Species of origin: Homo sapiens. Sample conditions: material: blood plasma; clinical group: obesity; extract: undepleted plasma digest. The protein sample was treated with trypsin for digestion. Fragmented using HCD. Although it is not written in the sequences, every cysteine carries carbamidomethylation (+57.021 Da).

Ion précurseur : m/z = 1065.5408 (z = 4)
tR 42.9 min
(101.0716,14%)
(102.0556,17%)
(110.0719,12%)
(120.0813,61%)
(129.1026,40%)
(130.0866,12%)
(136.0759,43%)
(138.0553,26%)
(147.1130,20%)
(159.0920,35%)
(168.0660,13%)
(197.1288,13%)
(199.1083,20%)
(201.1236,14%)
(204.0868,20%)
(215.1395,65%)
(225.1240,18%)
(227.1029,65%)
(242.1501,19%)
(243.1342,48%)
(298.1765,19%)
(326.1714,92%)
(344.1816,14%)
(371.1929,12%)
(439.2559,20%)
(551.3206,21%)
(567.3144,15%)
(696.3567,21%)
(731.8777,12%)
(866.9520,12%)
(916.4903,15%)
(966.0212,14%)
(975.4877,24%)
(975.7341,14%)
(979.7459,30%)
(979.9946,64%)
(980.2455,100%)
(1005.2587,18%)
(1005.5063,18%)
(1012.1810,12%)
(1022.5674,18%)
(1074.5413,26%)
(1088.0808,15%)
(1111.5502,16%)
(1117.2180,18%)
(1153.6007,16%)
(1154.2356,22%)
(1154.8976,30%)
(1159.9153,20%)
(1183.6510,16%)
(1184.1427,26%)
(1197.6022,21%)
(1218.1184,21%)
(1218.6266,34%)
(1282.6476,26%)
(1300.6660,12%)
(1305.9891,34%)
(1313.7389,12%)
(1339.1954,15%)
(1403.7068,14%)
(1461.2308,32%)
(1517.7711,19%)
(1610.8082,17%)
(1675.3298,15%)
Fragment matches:
980.25: y32(4+) iso2
326.17: b3-H2O
215.14: a2
227.10: int. PE
979.99: y32(4+) iso1
120.08: immonium F
243.13: b2
129.10: y1-H2O
159.09: immonium W
1218.63: y20(2+) iso1
1305.99: y32(3+)
1461.23: y24(2+)
979.75: y32(4+)
1282.65: y21(2+)
696.36: int. PEVLQE
1197.60: y29(3+)
551.32: y5
1218.12: y20(2+)
1159.92: y28(3+)
199.11: int. TP
439.26: int. PEVL
147.11: y1
1517.77: y25(2+)
242.15: int. LQ
1117.22: y27(3+)
225.12: b2-H2O
1022.57: y17(2+)
1610.81: y26(2+)
102.06: a1
1153.60: y19(2+)
916.49: y15(2+)
1339.20: y22(2+)
567.31: int. PEVLQ
1088.08: y18(2+)
1675.33: y27(2+)
344.18: b3
966.02: y16(2+)
1403.71: y23(2+)
101.07: immonium Q
201.12: int. SL
130.09: y1-NH3
1012.18: y25(3+)
866.95: y14(2+)
110.07: immonium H
371.19: int. LQE
Matches: {"ELTPEVLQEWLDELEEMMLVVHMPRFRIEDGFSLK": "99%"}
Theoretical neutral mass: 4258.1153 Da
Share of listed intensity explained: 77%
Backbone bonds with an ion: 20 of 34
Protein: Antithrombin-III (SERPINC1, P01008)
Organism: Homo sapiens
Neutral mass: 4258.134 Da
Order not fixed by the main ion series: E1-L2, P4-V6, H22-D30, G31-L34